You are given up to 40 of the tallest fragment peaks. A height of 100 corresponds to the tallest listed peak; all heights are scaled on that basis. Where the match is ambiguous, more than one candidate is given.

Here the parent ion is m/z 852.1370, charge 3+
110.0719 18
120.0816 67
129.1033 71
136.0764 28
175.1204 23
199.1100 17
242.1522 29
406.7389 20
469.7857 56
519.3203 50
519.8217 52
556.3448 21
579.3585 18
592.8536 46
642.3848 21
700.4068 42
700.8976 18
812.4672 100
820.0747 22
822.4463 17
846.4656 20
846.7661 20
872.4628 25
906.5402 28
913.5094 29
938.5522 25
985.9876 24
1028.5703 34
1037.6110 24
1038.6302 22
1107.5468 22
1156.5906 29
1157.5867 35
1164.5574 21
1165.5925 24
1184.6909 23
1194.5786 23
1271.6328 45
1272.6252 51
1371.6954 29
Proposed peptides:
1. KVMRPVVQVFVDENTPIQEVAR (confidence 0.90)
PTMs: none
Formula: C113H188N32O33S
Precursor mass error: +6.0 ppm
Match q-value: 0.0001
Source protein: CBS domain-containing protein (SAMN02745219_00562, A0A1M6C1F6)
Measured neutral mass: 2553.389 Da
Residues the ladder does not order: K1-Q8, E13-N14, P16-A21
Matched peaks:
* 120.08 = F immonium
* 175.12 = y1
* 199.11 = internal TP
* 242.15 = internal IQ
* 406.74 = y7^2
* 469.79 = b8^2
* 519.32 = b9^2
* 519.82 = b9^2 13C
* 592.85 = b10^2
* 642.38 = b11^2
* 812.47 = y7
* 846.47 = precursor-17^3
* 913.51 = y8
* 938.55 = b8
* 1037.61 = b9
* 1156.59 = y10
* 1157.59 = y10 13C
* 1184.69 = b10
* 1271.63 = y11
* 1272.63 = y11 13C

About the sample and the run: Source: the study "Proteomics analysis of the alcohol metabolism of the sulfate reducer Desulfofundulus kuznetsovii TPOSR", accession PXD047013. This one is from Desulfofundulus sp. TPOSR. Conditions of this sample: strain: TPOSR (DSM 110707); genome: GCF_011393055.1; material: cells; treatment: lactate (20 mM) as electron donor; time: mid-exponential phase. The peptides come from proteins digested with trypsin. The mass spectrometer used was Orbitrap Exploris 480, with HCD as the fragmentation method.